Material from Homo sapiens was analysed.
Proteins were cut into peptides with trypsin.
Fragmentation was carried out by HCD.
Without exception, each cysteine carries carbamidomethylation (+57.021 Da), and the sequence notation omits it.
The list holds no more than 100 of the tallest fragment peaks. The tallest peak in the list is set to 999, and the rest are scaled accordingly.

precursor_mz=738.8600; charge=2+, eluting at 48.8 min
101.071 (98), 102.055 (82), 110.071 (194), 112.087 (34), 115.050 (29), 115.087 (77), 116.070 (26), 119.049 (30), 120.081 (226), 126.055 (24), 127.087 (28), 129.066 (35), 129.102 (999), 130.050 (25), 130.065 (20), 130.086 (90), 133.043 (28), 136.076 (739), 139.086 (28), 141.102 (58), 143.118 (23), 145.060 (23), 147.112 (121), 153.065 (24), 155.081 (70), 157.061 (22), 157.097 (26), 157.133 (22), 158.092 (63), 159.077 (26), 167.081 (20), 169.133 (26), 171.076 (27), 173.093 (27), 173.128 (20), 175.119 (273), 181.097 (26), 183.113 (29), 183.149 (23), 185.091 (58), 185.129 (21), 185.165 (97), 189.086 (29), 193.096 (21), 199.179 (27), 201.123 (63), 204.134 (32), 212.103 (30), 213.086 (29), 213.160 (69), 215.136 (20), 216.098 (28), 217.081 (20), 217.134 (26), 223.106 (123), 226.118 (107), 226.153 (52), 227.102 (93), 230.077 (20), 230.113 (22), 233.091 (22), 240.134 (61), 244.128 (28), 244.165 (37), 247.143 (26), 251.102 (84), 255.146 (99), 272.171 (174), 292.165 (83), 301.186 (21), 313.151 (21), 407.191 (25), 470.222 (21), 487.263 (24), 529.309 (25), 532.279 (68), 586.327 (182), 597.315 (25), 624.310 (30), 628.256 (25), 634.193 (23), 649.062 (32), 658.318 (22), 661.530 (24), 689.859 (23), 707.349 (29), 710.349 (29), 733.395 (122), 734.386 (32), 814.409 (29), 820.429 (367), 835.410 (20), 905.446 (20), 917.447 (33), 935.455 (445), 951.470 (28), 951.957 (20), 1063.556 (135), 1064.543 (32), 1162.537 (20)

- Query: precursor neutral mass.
  It is 1475.705 Da, since (m/z − 1.00728) × 2 gives that value.

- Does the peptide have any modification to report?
  Nope.

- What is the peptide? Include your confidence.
  YSYKDSFGSAVPR (99%)

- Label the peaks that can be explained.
  imm. Y at 136.076; y9 at 935.455; y8 at 820.429; y1 at 175.119; imm. F at 120.081; y6 at 586.327; y2 at 272.171; y10 at 1063.556; a2 at 223.106; y7 at 733.395; y2-17 at 255.146; b2 at 251.102; internal-YK at 292.165; y10^2 at 532.279; y1-17 at 158.092; imm. R-17 at 112.087; y9-18 at 917.447; internal-GSA at 216.098; internal-KD at 244.128; internal-SA at 159.077; internal-YKD at 407.191; y5 at 529.309; internal-GS at 145.060; b2-18 at 233.091